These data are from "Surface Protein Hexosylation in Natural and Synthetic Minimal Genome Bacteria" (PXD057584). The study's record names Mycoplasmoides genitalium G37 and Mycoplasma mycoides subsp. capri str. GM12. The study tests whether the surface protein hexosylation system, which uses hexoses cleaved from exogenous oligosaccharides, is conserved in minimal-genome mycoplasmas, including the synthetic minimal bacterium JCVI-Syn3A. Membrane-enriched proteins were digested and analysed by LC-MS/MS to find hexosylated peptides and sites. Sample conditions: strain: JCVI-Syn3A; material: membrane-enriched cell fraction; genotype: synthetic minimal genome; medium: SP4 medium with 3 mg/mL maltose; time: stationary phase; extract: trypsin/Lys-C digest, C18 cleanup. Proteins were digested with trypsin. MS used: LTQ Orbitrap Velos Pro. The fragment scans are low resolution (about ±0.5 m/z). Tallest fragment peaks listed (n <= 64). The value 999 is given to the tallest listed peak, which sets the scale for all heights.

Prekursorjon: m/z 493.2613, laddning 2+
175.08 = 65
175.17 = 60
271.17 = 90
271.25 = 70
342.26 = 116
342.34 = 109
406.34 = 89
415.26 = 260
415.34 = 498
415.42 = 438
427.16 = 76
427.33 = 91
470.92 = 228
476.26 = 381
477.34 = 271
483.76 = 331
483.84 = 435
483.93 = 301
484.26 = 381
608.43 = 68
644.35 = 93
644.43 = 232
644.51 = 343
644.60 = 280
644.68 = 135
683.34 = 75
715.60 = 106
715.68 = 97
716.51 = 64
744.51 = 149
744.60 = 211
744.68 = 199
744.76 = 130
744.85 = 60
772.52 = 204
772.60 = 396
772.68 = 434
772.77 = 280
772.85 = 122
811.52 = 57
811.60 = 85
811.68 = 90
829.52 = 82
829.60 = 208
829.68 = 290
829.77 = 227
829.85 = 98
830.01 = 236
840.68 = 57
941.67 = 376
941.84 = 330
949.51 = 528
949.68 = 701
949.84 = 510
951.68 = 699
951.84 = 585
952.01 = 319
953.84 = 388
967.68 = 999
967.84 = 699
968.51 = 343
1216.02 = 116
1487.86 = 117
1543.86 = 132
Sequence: GVGGAGNNAIR
Assignment confidence: uncertain
Neutral mass: 984.508 Da
Fragment matches:
175.08 = 65 [?]
175.17 = 60 [y1]
271.17 = 90 [?]
271.25 = 70 [?]
342.26 = 116 [b5]
342.34 = 109 [?]
406.34 = 89 [?]
415.26 = 260 [?]
415.34 = 498 [y9++]
415.42 = 438 [?]
427.16 = 76 [?]
427.33 = 91 [?]
470.92 = 228 [?]
476.26 = 381 [?]
477.34 = 271 [?]
483.76 = 331 [?]
483.84 = 435 [prec-H2O++]
483.93 = 301 [?]
484.26 = 381 [?]
608.43 = 68 [?]
644.35 = 93 [?]
644.43 = 232 [?]
644.51 = 343 [y6]
644.60 = 280 [?]
644.68 = 135 [?]
683.34 = 75 [?]
715.60 = 106 [y7]
715.68 = 97 [?]
716.51 = 64 [?]
744.51 = 149 [?]
744.60 = 211 [?]
744.68 = 199 [?]
744.76 = 130 [?]
744.85 = 60 [?]
772.52 = 204 [?]
772.60 = 396 [?]
772.68 = 434 [y8]
772.77 = 280 [?]
772.85 = 122 [?]
811.52 = 57 [?]
811.60 = 85 [?]
811.68 = 90 [b10]
829.52 = 82 [?]
829.60 = 208 [?]
829.68 = 290 [y9]
829.77 = 227 [?]
829.85 = 98 [?]
830.01 = 236 [?]
840.68 = 57 [?]
941.67 = 376 [?]
941.84 = 330 [?]
949.51 = 528 [?]
949.68 = 701 [?]
949.84 = 510 [?]
951.68 = 699 [?]
951.84 = 585 [?]
952.01 = 319 [?]
953.84 = 388 [?]
967.68 = 999 [?]
967.84 = 699 [?]
968.51 = 343 [?]
1216.02 = 116 [?]
1487.86 = 117 [?]
1543.86 = 132 [?]